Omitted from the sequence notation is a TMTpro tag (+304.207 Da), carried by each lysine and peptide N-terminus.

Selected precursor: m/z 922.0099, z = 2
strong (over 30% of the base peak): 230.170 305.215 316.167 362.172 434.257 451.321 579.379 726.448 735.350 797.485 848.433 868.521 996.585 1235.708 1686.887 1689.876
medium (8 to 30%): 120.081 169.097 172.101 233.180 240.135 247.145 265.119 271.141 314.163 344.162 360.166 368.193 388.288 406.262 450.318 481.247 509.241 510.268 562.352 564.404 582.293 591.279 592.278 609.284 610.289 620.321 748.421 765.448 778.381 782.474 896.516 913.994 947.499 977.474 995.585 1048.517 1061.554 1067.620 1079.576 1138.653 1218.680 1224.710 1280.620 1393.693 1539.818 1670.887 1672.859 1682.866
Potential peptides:
1. EADDIVNW[Dioxidation]LK (90%)
PTMs: dioxidation on W8
Chemical formula: C70[13C]14H133N15[15N]4O26
Theoretical neutral mass: 1842.0020 Da
Intensity explained: 28%
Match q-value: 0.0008
Source protein: Protein disulfide-isomerase (P4hb, P09103)
Protein positions: 123-132
Order not shown by the fragments: A2-D3
Ion assignments: y1 = 451.321, y2 = 564.404, y3 = 782.474, y4 = 896.516, y5 = 995.585, b1 = 434.257, b3 = 620.321, b4 = 735.350, b5 = 848.433, b6 = 947.499, b7 = 1061.554, y3-NH3 = 765.448, a1 = 406.262, intact tag = 305.215

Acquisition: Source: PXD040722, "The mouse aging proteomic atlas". The biological source of the sample is Mus musculus. Conditions of this sample: strain: C57BL/6J; genotype: wild type; mixed in run: ages 6, 15, 24 and 30 months. Digest: trypsin. The measurements were made on Orbitrap Fusion Lumos.